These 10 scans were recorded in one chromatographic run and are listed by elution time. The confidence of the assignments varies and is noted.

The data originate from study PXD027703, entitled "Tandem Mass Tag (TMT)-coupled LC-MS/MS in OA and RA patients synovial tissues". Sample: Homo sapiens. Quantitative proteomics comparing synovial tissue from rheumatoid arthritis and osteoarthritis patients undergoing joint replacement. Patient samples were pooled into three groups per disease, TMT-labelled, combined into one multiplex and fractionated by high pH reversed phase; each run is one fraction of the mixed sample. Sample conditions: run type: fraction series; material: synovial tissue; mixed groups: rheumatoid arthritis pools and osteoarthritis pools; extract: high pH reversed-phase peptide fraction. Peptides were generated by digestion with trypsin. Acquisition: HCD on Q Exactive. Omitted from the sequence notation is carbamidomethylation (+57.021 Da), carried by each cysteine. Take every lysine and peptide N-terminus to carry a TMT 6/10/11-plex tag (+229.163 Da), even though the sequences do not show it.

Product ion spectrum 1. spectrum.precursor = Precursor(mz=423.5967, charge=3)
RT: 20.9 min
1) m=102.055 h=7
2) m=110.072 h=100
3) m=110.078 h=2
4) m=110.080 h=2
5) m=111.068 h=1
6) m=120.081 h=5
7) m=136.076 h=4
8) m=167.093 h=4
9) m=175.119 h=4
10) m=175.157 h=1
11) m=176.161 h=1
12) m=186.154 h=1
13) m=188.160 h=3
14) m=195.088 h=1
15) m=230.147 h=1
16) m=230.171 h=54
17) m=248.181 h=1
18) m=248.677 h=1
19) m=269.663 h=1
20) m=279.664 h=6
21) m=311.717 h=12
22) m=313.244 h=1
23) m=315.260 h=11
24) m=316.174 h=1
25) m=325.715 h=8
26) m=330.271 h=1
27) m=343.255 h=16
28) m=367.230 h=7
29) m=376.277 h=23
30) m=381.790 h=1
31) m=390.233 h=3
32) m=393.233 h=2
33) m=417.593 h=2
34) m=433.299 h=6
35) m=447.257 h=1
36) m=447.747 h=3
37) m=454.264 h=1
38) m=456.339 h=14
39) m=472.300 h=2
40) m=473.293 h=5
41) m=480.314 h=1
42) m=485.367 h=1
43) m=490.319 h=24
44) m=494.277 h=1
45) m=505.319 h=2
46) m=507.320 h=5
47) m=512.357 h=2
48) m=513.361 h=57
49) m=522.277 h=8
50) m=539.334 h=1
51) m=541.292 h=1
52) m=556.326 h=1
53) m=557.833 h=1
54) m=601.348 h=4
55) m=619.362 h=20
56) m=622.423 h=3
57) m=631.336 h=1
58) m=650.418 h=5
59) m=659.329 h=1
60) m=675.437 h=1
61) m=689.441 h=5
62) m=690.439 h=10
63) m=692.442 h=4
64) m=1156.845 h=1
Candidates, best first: unassigned

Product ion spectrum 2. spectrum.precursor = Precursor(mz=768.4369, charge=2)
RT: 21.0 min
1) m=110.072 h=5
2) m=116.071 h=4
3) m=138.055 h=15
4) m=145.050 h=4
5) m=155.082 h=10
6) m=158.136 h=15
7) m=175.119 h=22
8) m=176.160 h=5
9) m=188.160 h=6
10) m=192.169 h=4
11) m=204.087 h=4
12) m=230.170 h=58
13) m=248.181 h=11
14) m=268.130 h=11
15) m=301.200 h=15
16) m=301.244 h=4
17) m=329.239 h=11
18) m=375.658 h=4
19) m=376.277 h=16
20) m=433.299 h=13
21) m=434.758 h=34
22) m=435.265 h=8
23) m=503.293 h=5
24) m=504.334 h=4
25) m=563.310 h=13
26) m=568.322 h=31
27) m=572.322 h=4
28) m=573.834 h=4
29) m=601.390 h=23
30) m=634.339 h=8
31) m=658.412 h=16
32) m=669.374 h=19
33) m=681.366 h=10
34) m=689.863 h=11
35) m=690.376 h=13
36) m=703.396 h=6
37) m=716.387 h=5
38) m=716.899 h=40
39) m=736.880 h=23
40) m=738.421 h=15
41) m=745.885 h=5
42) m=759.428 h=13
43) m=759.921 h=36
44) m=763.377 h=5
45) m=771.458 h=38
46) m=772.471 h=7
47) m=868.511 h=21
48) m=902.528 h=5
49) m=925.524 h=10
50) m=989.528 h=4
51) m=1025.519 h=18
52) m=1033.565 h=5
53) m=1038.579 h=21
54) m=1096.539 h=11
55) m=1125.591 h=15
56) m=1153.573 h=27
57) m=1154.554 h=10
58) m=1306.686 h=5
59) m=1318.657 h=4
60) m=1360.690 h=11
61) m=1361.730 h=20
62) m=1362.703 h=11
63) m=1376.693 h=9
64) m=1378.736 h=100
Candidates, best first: {"GKEEMLSQR": "probable"}
Explained intensity: 20%
Bond coverage: 5 of 8
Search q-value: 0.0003
From protein: Alpha-actinin-3 (ACTN3, Q08043)
Residues the ladder does not order: G1-E3, S7-Q8
Peak identities:
175.12,y1
230.17,intact tag
503.29,y4
573.83,b6^2
634.34,y5
681.37,b8^2
759.43,precursor-H2O^2
759.92,precursor-NH3^2
763.38,y6
902.53,b4
1033.57,b5
1361.73,b8

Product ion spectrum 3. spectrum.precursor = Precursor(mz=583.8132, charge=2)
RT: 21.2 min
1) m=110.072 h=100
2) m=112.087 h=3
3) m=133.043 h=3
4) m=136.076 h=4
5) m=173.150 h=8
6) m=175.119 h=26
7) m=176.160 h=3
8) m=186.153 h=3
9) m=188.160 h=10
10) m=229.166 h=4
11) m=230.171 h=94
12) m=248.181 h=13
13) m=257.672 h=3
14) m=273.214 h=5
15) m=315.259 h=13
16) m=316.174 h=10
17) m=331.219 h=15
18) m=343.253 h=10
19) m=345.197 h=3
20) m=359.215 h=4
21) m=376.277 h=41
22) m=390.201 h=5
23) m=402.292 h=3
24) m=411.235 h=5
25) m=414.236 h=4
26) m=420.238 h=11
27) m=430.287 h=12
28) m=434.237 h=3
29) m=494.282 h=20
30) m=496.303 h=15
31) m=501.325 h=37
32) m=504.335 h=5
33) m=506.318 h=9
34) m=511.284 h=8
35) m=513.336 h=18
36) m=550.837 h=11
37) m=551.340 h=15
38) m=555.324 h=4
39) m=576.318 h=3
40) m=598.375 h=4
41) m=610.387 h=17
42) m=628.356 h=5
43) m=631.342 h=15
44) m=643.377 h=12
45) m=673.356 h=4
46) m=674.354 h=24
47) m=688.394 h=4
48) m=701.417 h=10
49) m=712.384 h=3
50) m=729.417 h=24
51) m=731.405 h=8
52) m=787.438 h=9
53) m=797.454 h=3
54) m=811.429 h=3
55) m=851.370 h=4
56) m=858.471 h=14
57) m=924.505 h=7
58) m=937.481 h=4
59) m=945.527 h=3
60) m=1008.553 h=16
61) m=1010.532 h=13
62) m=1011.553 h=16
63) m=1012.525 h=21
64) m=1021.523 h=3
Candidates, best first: no reliable match

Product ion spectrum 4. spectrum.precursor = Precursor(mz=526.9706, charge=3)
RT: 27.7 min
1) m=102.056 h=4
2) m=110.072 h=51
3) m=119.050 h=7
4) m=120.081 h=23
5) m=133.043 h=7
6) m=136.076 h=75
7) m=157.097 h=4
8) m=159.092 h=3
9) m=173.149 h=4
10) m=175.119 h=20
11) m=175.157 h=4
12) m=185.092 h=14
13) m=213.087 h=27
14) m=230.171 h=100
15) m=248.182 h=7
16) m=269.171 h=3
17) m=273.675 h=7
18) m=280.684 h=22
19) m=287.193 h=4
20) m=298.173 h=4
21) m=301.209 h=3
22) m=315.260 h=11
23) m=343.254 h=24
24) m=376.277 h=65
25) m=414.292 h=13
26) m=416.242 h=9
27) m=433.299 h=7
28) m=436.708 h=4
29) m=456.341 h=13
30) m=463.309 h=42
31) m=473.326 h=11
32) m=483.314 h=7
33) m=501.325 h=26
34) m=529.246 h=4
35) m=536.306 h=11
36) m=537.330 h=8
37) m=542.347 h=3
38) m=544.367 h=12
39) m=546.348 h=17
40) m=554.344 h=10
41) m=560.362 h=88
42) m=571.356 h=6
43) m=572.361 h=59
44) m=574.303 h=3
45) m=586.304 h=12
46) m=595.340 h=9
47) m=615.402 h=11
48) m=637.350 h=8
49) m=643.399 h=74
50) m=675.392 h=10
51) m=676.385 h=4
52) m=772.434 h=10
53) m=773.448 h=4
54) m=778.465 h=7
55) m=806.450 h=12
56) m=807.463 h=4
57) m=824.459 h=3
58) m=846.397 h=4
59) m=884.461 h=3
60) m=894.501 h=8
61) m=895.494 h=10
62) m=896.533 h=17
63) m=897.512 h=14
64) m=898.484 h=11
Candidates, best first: none found

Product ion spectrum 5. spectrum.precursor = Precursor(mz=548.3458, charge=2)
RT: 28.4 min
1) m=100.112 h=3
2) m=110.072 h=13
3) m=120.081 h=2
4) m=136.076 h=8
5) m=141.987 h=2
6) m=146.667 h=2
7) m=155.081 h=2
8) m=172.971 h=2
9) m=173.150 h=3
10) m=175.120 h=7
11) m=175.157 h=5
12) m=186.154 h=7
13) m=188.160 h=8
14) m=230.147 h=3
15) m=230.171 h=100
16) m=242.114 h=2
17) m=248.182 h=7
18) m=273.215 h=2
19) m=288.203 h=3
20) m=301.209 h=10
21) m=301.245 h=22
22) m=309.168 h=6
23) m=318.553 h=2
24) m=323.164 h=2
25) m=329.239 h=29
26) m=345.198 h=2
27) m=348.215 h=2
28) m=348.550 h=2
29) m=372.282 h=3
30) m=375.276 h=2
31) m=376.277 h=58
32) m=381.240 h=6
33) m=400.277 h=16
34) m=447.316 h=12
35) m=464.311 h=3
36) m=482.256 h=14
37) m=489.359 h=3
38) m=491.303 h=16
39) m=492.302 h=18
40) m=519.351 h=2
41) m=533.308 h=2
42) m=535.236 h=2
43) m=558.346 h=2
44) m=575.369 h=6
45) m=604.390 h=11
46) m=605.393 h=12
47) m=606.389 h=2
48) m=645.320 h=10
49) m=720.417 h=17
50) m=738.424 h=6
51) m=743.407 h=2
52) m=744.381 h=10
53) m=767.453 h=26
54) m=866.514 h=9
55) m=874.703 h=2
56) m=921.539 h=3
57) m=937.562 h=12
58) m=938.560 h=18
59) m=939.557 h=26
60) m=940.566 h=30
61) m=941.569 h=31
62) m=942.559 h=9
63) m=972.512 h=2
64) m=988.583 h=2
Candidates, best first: unidentified

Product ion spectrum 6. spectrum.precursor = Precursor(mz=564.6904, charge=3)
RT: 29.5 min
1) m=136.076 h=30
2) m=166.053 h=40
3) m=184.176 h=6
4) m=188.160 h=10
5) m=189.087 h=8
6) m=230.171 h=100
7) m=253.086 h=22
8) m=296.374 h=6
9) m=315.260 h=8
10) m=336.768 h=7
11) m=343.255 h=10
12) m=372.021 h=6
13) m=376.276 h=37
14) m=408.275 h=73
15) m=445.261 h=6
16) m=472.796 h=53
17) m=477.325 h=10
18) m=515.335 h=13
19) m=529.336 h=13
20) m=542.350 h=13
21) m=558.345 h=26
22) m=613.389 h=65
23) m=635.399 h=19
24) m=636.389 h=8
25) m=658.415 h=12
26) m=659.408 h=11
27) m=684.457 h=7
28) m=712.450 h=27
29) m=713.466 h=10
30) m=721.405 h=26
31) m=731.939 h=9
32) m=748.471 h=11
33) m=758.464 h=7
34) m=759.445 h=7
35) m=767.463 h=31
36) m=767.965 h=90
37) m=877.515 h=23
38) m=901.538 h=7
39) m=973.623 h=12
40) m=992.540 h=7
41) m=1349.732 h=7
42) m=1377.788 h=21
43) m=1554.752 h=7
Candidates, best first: {"LKDELASTK": "secure"}
Explained intensity: 39%
Bond coverage: 7 of 8
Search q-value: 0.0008
From protein: B-cell receptor-associated protein 31 (BCAP31, P51572)
Residues the ladder does not order: A6-S7
Peak identities:
230.17,intact tag
315.26,a1
343.26,b1
376.28,y1
408.28,b3^2
472.80,b4^2
477.33,y2
529.34,b5^2
635.40,y4
748.47,y5
877.52,y6
992.54,y7

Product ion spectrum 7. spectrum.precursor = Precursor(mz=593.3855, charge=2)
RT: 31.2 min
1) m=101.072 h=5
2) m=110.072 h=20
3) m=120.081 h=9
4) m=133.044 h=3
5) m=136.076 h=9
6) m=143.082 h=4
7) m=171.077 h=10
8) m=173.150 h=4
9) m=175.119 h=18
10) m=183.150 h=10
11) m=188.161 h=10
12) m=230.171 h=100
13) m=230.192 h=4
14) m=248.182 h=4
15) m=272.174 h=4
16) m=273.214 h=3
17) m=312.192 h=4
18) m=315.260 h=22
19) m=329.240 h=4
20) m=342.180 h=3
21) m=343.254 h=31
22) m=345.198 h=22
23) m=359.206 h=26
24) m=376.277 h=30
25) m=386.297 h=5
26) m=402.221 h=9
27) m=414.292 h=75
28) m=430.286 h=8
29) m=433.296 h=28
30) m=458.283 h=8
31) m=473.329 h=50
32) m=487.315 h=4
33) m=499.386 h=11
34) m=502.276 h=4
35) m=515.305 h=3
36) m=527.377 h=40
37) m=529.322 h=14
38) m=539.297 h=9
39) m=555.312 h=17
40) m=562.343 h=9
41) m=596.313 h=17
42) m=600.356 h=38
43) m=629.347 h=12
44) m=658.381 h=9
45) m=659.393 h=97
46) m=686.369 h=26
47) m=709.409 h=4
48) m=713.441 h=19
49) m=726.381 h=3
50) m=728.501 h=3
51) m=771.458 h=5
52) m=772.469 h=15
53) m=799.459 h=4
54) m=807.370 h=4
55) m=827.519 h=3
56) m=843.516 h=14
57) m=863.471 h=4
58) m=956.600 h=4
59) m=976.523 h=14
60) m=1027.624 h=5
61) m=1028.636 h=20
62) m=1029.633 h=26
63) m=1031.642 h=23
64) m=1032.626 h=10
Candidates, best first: {"LAIPEGK": "probable"}
Explained intensity: 46%
Bond coverage: 6 of 6
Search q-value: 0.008
From protein: Apolipoprotein B-100 (APOB, P04114)
Residues the ladder does not order: none
Peak identities:
230.17,intact tag
315.26,a1
343.25,b1
376.28,y1
386.30,a2
414.29,b2
433.30,y2
499.39,a3
527.38,b3
562.34,y3
659.39,y4
772.47,y5
843.52,y6

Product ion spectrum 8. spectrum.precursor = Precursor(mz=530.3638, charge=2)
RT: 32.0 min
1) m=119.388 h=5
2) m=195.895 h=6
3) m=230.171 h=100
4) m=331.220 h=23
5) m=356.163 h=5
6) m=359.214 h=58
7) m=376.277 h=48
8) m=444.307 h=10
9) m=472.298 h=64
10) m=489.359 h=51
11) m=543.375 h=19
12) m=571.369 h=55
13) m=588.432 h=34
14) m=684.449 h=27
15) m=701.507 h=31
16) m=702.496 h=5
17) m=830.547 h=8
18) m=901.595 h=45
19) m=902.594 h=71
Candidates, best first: unassigned

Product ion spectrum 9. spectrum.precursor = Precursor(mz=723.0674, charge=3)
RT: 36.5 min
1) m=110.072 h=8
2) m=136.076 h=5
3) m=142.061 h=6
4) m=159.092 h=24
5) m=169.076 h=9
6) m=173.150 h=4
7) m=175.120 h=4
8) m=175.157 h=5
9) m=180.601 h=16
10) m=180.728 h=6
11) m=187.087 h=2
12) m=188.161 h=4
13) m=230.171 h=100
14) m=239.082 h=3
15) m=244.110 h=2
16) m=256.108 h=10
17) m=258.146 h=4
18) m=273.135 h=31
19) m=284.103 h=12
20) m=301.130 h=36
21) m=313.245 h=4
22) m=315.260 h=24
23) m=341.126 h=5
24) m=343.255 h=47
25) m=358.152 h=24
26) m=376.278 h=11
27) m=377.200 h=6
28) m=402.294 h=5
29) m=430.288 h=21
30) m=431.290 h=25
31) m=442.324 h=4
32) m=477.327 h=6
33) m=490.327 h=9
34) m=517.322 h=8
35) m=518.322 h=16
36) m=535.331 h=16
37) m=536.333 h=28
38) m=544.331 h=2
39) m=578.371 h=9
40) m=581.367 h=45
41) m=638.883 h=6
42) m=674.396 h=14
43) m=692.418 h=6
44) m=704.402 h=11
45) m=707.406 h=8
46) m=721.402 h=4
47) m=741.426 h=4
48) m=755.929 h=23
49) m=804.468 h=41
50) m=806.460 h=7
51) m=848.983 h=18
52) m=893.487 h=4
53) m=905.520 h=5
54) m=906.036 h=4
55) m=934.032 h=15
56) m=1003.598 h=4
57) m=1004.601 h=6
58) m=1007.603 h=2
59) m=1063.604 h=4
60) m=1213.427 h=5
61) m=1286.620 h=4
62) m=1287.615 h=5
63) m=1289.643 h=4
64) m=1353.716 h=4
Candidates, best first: none found

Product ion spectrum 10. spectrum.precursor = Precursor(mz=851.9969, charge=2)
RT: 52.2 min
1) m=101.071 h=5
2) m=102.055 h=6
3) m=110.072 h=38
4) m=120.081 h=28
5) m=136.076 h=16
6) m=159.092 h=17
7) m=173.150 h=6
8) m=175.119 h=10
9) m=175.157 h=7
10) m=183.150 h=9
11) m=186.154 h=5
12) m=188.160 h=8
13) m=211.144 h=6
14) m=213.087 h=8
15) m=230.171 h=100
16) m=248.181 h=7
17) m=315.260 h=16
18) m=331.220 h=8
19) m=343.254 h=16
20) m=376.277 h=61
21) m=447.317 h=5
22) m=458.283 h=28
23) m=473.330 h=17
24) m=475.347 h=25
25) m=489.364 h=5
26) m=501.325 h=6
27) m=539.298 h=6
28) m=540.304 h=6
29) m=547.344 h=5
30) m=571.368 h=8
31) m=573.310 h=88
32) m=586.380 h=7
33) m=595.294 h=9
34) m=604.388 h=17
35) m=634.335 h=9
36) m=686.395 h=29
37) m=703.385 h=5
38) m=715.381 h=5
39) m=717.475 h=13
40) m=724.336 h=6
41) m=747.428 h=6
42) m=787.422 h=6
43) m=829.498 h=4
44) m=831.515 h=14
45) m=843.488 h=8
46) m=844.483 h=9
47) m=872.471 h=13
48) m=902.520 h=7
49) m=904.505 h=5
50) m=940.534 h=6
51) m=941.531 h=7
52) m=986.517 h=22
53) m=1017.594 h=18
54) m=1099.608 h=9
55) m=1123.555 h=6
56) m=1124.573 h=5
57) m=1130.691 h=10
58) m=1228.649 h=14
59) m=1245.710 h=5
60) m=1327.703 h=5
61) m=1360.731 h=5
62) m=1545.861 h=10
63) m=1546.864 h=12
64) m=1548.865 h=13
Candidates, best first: {"IDDIWNLEVK": "secure"}
Explained intensity: 62%
Bond coverage: 9 of 9
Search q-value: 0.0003
From protein: Apolipoprotein B-100 (APOB, P04114)
Residues the ladder does not order: none
Peak identities:
102.06,E immonium
159.09,W immonium
230.17,intact tag
315.26,a1
343.25,b1
376.28,y1
458.28,b2
475.35,y2
573.31,b3
586.38,y3-H2O
604.39,y3
686.40,b4
717.48,y4
831.52,y5
843.49,precursor-NH3^2
844.48,a5
872.47,b5
986.52,b6
1017.59,y6
1099.61,b7
1130.69,y7
1228.65,b8
1245.71,y8
1327.70,b9
1360.73,y9